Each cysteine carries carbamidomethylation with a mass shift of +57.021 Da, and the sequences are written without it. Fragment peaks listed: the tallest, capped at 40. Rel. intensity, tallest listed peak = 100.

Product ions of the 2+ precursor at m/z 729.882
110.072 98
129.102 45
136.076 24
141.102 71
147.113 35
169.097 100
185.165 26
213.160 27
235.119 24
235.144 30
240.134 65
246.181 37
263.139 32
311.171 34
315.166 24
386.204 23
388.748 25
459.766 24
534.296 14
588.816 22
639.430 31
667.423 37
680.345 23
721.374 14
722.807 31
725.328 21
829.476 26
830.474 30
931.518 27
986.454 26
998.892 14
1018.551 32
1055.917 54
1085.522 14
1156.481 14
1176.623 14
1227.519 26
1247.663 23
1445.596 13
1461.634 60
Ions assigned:
m/z 147.113: y1 +K
m/z 246.181: y2 +V
m/z 829.476: y7
m/z 534.296: y9(2+) +TH
m/z 680.345: y11(2+) +YE
m/z 263.139: b2 +VY
m/z 986.454: b8
m/z 1085.522: b9 +V
m/z 129.102: y1-H2O
m/z 235.144: a2
m/z 721.374: precursor-NH3(2+)
m/z 110.072: immonium H
m/z 136.076: immonium Y
Candidate sequences:
#1 VYETHEVQVQVK (0.99)
Formula: C65H103N17O21
Theoretical neutral mass: 1457.7514 Da
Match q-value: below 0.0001
Source protein: DRBM domain-containing protein (H16_A1154, Q0KCH6)
Neutral mass: 1457.749 Da

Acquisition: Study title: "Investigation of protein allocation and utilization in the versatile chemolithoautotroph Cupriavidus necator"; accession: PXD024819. The sample derives from Cupriavidus necator H16. Sample details: strain: H16 (DSM 428); genome: GCA_000009285.2; material: whole cells; setting: chemostat steady state; medium: minimal medium, ammonium limitation (fructose carbon source); dilution rate: 0.20 per hour. Proteolytic enzyme: trypsin. MS instrument: Q Exactive HF | fragmentation: HCD.